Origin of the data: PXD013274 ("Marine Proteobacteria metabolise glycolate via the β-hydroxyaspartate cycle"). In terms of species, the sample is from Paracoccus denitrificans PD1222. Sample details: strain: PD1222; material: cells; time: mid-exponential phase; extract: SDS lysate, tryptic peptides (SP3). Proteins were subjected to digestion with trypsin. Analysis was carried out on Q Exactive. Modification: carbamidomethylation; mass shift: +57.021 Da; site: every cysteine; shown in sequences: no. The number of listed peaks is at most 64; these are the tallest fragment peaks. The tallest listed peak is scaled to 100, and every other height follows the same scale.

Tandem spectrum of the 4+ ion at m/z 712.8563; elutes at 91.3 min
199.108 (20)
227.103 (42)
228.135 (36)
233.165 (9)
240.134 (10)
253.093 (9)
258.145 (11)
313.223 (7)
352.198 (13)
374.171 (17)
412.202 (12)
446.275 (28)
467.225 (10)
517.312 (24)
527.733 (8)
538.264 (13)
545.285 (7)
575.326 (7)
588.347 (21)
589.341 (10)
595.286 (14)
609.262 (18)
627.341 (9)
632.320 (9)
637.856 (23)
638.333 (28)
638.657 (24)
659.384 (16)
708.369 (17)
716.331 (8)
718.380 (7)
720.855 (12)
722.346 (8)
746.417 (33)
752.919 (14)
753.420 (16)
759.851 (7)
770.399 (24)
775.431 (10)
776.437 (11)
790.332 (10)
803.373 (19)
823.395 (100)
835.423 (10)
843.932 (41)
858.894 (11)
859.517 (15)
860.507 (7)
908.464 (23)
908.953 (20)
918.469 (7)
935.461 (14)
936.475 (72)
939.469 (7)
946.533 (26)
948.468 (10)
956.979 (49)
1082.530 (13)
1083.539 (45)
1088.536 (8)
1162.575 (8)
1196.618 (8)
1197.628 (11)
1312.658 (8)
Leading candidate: TLHDAGLDLPEFVQDNHSLSAAAGTLR
Estimated confidence: highly likely
Modified residues: none
Formula: C123H194N36O42
Mass error: -6.7 ppm
Intensity explained: 60%
From protein: dTDP-4-dehydrorhamnose 3,5-epimerase (Pden_2122, A1B3X0)
Position in protein: 34-60
Taxon: Paracoccus denitrificans
Observed mass: 2847.396 Da
Residues the ladder does not order: T1-H3, P10-E11, V13-Q14, N16-H17, S18-L19, G24-R27
Peak labels: 199.108 is PE-CO internal; 227.103 is PE internal; 228.135 is VQ internal; 253.093 is HD internal; 352.198 is b3; 374.171 is PEF internal; 412.202 is b8^2+; 446.275 is y4; 467.225 is b4; 517.312 is y5; 538.264 is b5; 588.347 is y6; 595.286 is b6; 659.384 is y7; 708.369 is b7; 716.331 is PEFVQD internal; 746.417 is y8; 770.399 is y15^2+; 823.395 is b8; 835.423 is y16-NH3^2+; 843.932 is y16^2+; 918.469 is b9-H2O; 936.475 is b9; 946.533 is y10; 948.468 is y18-NH3^2+; 956.979 is y18^2+; 1162.575 is b11; 1197.628 is y12; 1312.658 is y13